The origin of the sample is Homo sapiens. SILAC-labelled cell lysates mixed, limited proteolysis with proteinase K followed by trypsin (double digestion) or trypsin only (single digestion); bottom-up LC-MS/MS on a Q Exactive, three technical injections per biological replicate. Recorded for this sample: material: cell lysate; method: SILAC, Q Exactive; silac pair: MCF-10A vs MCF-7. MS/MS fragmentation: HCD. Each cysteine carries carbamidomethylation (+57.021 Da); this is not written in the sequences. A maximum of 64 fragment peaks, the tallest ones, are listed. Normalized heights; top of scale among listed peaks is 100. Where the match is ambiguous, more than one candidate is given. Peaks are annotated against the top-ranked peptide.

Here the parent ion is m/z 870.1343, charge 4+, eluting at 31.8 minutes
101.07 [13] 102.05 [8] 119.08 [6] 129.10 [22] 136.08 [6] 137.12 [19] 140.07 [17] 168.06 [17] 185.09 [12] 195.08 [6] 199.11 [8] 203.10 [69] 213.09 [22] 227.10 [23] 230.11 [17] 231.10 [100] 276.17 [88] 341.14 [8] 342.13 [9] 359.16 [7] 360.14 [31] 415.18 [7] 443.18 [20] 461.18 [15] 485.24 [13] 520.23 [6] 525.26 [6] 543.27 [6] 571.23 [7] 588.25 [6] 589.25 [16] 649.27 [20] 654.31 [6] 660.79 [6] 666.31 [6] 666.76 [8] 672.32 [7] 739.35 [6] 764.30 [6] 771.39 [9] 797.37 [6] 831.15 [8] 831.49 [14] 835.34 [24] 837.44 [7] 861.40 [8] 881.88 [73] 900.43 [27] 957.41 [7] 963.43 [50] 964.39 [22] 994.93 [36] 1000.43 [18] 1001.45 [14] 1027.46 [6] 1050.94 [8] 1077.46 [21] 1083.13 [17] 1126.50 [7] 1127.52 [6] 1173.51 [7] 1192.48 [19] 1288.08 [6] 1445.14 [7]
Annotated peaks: 276.17 y2, 520.23 y4, 649.27 y5, 764.30 y6, 835.34 y7, 964.39 y8, 1077.46 y9, 1192.48 y10, 660.79 y11^2+, 881.88 y15^2+, 588.25 y15^3+, 994.93 y17^2+, 1173.51 y20^2+, 1288.08 y22^2+, 963.43 y25^3+, 231.10 b2, 360.14 b3, 461.18 b4, 589.25 b5, 1050.94 y18-NH3^2+, 213.09 b2-H2O, 342.13 b3-H2O, 443.18 b4-H2O, 571.23 b5-H2O, 203.10 a2, 185.09 int PS, 199.11 int PT, 227.10 int EP, 230.11 int TQ, 341.14 int ETQ-H2O, 359.16 int ETQ, 415.18 int PSET, 543.27 int PSETK, 672.32 int PSETKE, 101.07 Q immonium, 102.05 E immonium
Potential peptides:
- TEETQPSETKEVEPEPTEDKDLEADEEDTR as its M+1 isotope | very likely
Calculated monoisotopic mass: 3475.5122 Da; Intensity explained: 73%; Source protein: Eukaryotic translation initiation factor 2 subunit 2 (EIF2S2, P20042); Protein positions: 33-62; Observed mass: 3476.508 Da (M+1 peak); Residues the ladder does not order: T1-E2, P6-E8, T9-K10, E11-E13, P14-E15, P16-D19, E27-D28, T29-R30